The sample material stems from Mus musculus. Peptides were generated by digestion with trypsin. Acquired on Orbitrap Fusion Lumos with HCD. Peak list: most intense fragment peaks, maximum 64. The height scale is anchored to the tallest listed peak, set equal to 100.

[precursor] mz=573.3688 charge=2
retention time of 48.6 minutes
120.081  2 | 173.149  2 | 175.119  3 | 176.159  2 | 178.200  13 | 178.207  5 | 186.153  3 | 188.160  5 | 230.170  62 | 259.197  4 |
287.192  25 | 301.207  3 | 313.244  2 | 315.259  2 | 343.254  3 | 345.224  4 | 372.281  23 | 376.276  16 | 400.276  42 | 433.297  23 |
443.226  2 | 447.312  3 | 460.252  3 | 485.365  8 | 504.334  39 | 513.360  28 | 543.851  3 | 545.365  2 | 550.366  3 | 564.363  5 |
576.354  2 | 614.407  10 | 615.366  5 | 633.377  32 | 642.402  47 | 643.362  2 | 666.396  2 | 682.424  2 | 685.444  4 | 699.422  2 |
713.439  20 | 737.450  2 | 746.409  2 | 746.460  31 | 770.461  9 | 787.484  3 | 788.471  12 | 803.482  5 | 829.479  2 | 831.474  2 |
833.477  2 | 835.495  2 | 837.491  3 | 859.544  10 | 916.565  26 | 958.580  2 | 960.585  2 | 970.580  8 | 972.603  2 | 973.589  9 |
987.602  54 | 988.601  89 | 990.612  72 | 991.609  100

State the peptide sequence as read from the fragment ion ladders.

The precursor's neutral mass is 1144.723 Da, given m/z 573.3688 and charge 2+.

From the C-terminus, the y series, with water plus one proton (19.018) as its origin:
y1 376.276: +357.258 = K(+229.16)
y2 433.297: +57.021 = G
y3 504.334: +71.037 = A
y4 633.377: +129.043 = E
y5 746.460: +113.083 = L/I
y6 859.544: +113.084 = L/I
MH+ minus the last y ion: 286.19 = G with the terminal +229.16

The b ladder begins at 1.007 (a proton) and is read from the N-terminus:
b1 287.192: +286.185 = G with the terminal +229.16
b2 400.276: +113.084 = L/I
b3 513.360: +113.084 = L/I
b4 642.402: +129.042 = E
b5 713.439: +71.037 = A
b6 770.461: +57.022 = G
Step from the last b ion to MH+ less water: 357.26 = K(+229.16)

Assigned peptide [+229.1629]-GLLEAGK[+229.1629], theoretical mass 1144.722 Da. The mass differences alone cannot distinguish L from I.

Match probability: 90%
Could also be: [+229.1629]-GILEAGK[+229.1629] 10%
Peak annotations under the best match: 230.170 is whole tag, 642.402 is b4, 400.276 is b2, 504.334 is y3, 633.377 is y4, 746.460 is y5, 513.360 is b3, 287.192 is b1, 433.297 is y2, 372.281 is a2, 713.439 is b5, 376.276 is y1, 614.407 is a4, 859.544 is y6, 770.461 is b6, 485.365 is a3, 564.363 is p-H2O^2, 615.366 is y4-H2O, 685.444 is a5, 259.197 is a1